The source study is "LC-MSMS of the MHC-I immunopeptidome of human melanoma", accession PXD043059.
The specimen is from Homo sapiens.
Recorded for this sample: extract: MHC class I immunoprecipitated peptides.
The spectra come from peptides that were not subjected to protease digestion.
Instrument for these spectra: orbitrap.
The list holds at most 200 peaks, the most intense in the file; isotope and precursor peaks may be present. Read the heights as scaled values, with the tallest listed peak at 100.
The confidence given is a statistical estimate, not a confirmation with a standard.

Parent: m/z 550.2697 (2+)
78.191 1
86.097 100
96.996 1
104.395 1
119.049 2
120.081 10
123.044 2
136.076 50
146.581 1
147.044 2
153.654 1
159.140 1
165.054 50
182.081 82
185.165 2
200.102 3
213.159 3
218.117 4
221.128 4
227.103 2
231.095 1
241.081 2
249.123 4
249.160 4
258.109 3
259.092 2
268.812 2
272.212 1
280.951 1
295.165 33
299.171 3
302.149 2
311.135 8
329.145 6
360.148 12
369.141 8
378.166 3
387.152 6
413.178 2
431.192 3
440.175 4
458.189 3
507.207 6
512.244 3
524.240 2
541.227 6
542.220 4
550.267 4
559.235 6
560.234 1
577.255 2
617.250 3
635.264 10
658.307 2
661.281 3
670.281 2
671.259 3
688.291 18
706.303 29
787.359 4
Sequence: FTEEQAVLY 0.99
Formula: C51H74N10O17 | Calculated mass: 1098.5233 Da | Precursor error: +1.4 ppm | Explained intensity: 75% | Backbone bonds with an ion: 7 of 8 | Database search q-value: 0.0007 | From protein: Signal recognition particle subunit SRP68 (SRP68, Q9UHB9) | Stretches of unproven order: F1-T2
Peak assignments:
imm. L/I 86.097
imm. F 120.081
imm. Y 136.076
y1 182.081
int. VL-CO 185.165
int. QA 200.102
int. VL 213.159
a2 221.128
int. EE-H2O 241.081
b2 249.123
int. EQ 258.109
int. EE 259.092
y2 295.165
int. QAV 299.171
int. EQA-H2O 311.135
int. EQA 329.145
int. EEQ-H2O 369.141
b3 378.166
int. EEQ 387.152
int. EEQA 458.189
b4 507.207
precursor^2+ 550.267
b5-H2O 617.250
b5 635.264
b6-H2O 688.291
b6 706.303
b7-H2O 787.359